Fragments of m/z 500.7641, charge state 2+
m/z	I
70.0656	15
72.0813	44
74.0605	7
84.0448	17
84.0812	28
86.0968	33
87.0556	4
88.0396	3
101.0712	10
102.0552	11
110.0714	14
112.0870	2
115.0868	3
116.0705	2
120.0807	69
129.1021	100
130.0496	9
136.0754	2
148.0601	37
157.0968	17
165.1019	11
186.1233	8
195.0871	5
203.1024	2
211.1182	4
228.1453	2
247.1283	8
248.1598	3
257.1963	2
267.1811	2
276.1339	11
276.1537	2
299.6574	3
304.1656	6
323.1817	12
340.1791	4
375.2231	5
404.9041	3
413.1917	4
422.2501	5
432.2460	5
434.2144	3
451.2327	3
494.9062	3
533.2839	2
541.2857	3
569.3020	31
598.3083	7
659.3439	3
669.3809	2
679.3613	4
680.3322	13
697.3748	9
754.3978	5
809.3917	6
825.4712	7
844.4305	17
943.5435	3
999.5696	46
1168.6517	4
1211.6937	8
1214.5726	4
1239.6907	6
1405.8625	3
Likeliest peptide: GVFQHGKVE (firm)
Elemental formula: C45H69N13O13 | Calculated monoisotopic mass: 999.5138 Da | Bonds covered: 7 of 8 | Precursor neutral mass: 999.514 Da | Termini: one end was not made by the enzyme | Residues whose order the peaks leave open: G1-V2
Peak assignments: 148.0601 (y1) | 247.1283 (y2) | 375.2231 (y3) | 432.2460 (y4) | 569.3020 (y5) | 844.4305 (y7) | 157.0968 (b2) | 304.1656 (b3) | 754.3978 (b7) | 130.0496 (y1-H2O) | 680.3322 (y6-NH3) | 340.1791 (y6-H2O^2) | 129.1021 (a2) | 186.1233 (internal-GK) | 195.0871 (internal-HG) | 276.1339 (internal-FQ) | 323.1817 (internal-HGK) | 413.1917 (internal-FQH) | 422.2501 (internal-HGKV) | 72.0813 (Imm-V) | 84.0448 (Imm-E-H2O) | 84.0812 (Imm-K-NH3) | 101.0712 (Imm-Q) | 102.0552 (Imm-E) | 110.0714 (Imm-H) | 120.0807 (Imm-F)

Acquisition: In terms of species, the sample is from Homo sapiens. Sample conditions: strain: HEK 293T cells (expression host); material: purified recombinant Sgk3 protein; extract: GluC digest. Enzymatic digestion was performed using Glu-C. Note that the instrument was Q Exactive. Processing: isotope clusters collapsed and converted to charge 1; other peaks left as measured.